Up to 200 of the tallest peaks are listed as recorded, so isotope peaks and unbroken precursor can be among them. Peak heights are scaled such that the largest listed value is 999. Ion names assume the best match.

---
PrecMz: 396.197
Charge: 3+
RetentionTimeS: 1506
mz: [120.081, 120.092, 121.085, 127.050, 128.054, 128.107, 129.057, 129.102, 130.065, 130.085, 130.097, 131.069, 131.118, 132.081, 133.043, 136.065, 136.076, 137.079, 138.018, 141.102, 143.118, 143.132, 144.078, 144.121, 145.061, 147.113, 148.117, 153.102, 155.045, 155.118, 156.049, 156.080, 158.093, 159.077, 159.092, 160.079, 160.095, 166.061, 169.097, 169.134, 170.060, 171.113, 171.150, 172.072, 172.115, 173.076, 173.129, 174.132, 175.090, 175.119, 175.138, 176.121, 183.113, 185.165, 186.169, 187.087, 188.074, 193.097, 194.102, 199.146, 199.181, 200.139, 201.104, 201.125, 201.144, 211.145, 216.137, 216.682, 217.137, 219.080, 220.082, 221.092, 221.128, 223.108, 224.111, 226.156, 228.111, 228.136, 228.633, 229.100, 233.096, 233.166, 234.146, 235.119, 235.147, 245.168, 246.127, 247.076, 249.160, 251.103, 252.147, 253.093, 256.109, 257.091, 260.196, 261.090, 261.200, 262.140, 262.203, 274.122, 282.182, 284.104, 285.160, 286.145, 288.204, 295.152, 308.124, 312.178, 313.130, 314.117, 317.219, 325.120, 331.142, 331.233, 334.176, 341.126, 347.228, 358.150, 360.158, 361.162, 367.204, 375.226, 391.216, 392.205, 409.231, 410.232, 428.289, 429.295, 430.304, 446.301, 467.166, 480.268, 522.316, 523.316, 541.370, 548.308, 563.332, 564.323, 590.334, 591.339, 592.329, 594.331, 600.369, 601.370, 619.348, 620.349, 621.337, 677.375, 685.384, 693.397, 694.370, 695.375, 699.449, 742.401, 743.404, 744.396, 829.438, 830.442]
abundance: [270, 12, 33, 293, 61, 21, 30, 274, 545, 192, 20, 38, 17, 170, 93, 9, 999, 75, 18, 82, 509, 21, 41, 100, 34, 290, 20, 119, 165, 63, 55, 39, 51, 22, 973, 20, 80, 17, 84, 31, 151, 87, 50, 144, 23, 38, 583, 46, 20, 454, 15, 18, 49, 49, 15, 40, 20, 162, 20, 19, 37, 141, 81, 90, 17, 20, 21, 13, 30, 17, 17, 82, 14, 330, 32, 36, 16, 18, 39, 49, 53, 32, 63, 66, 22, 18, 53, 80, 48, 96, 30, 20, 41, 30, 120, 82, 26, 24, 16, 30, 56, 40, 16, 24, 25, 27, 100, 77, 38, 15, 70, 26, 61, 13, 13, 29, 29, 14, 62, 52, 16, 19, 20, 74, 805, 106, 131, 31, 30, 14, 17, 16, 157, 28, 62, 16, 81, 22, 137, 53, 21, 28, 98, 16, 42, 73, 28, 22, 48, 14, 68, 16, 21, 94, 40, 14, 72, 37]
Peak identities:
y1 +R: 175.119
y2 +H: 312.178
y3 +P: 409.231
y4 +L: 522.316
y5 +Y: 685.384
y6 +G: 742.401
y7 +S: 829.438
b2 +GN: 172.072
b3 +W: 358.150
y1-NH3: 158.093
y2-NH3: 295.152
y3-NH3: 392.205
b2-NH3: 155.045
b3-NH3: 341.126
a2: 144.078
int. SGY: 308.124
int. WSG-H2O: 313.130
int. WSG: 331.142
int. GYL: 334.176
Y immonium: 136.076
W immonium: 159.092
Y immonium iso1: 137.079
W immonium iso1: 160.095
b2 iso1: 173.076
y1 iso1: 176.121
y3 iso1: 410.232
y4 iso1: 523.316
y6 iso1: 743.404
y7 iso1: 830.442
Putative peptide: GNWSGYLPHR 99%
Elemental formula: C54H75N17O14; Calculated monoisotopic mass: 1185.5679 Da; Measured neutral mass: 1185.569 Da; Stretches of unproven order: G1-N2

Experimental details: Proteolytic enzyme: trypsin. Instrument: Q Exactive HF (fragmentation by HCD).